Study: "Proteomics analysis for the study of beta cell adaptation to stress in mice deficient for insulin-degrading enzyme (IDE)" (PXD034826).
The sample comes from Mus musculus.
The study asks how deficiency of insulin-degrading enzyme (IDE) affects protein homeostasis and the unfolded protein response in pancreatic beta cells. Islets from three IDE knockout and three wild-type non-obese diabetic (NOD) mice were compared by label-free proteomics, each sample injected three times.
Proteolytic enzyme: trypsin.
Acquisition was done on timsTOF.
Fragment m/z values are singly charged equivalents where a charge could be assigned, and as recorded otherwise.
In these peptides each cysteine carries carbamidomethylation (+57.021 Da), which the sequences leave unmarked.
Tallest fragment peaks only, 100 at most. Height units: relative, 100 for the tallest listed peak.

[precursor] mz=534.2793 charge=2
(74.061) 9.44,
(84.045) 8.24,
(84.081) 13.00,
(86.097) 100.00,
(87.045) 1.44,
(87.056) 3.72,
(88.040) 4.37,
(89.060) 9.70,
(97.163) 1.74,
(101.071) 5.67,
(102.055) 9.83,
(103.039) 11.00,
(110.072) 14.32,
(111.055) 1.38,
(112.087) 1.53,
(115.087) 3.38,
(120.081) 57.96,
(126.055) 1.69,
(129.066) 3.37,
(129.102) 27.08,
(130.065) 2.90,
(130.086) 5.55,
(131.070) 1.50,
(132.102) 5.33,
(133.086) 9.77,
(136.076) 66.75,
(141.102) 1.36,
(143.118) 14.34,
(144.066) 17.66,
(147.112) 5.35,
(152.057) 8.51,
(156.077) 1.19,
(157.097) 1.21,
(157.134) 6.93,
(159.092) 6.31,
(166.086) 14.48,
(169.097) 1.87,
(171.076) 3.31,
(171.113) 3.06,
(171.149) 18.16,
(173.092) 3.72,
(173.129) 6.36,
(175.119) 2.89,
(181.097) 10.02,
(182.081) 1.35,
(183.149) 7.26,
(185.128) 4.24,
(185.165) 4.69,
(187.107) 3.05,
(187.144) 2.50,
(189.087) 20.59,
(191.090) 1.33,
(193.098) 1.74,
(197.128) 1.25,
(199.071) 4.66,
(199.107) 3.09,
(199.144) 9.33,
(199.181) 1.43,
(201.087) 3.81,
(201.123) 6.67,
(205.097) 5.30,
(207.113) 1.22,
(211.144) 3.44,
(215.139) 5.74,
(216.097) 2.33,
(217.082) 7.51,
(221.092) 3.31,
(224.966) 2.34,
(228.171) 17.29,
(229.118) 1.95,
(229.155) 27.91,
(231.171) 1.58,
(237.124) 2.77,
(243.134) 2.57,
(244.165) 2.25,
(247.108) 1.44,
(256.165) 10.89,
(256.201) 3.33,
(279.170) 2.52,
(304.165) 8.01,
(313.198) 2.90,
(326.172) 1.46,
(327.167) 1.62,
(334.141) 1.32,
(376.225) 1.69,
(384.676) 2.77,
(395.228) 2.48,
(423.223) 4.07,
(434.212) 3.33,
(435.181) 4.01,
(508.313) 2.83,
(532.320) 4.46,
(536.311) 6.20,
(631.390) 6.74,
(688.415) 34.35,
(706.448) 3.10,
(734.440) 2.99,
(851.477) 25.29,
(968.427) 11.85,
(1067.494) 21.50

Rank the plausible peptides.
{"DTYGVRPLF": 0.99}

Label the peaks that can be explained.
immonium T = 74.061, immonium L/I = 86.097, a1 = 88.040, immonium R-NH3 = 112.087, immonium F = 120.081, int. GV-CO = 129.102, immonium Y = 136.076, int. GV = 157.097, y1 = 166.086, int. PL-CO = 183.149, a2 = 189.087, int. YG-CO = 193.098, b2-H2O = 199.071, int. PL = 211.144, b2 = 217.082, int. YG = 221.092, y2 = 279.170, int. GVR = 313.198, y3 = 376.225, y4 = 532.320, y5 = 631.390, y6 = 688.415, y7 = 851.477